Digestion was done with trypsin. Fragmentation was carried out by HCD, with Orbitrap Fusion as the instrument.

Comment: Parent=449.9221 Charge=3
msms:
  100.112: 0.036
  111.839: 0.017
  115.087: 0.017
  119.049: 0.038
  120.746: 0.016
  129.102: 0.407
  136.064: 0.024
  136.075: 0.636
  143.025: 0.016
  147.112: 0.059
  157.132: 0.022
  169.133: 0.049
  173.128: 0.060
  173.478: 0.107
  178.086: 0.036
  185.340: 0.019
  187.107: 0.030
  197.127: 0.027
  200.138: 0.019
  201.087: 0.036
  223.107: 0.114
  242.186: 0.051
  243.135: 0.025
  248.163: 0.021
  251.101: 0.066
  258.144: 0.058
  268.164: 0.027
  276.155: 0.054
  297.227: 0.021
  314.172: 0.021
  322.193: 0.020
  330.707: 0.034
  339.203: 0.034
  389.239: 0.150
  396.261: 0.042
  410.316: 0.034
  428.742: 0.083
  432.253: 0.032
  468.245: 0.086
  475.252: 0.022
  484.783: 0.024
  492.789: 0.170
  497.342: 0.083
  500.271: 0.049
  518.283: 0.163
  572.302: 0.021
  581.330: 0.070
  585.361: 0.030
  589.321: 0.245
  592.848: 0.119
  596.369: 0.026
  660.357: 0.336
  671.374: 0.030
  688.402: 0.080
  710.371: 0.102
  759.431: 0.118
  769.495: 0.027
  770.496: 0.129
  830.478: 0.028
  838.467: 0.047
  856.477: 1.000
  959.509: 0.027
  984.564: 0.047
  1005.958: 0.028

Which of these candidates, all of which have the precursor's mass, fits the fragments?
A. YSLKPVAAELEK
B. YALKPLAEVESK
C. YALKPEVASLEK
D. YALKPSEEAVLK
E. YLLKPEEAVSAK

(A)
Matching b and y ions: 16 for A, 2 for B, 5 for C, 2 for D and 2 for E.

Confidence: confident, 99%
Labelled peaks: 129.10 is y1-H2O, 136.08 is imm Y, 147.11 is y1, 169.13 is internal PV-CO, 197.13 is internal PV, 201.09 is internal AE, 223.11 is a2, 242.19 is internal LK, 243.14 is internal EL, 251.10 is b2, 258.14 is y2-H2O, 268.16 is internal PVA, 276.16 is y2, 314.17 is internal AEL, 339.20 is internal PVAA, 389.24 is y3, 396.26 is internal KPVA, 428.74 is y8^2, 468.25 is internal PVAAE, 475.25 is b4-NH3, 492.79 is y9^2, 500.27 is y4-H2O, 518.28 is y4, 572.30 is b5-NH3, 581.33 is internal PVAAEL, 589.32 is y5, 592.85 is y11^2, 660.36 is y6, 671.37 is b6-NH3, 688.40 is b6, 759.43 is b7, 830.48 is b8, 838.47 is y8-H2O, 856.48 is y8, 959.51 is b9, 984.56 is y9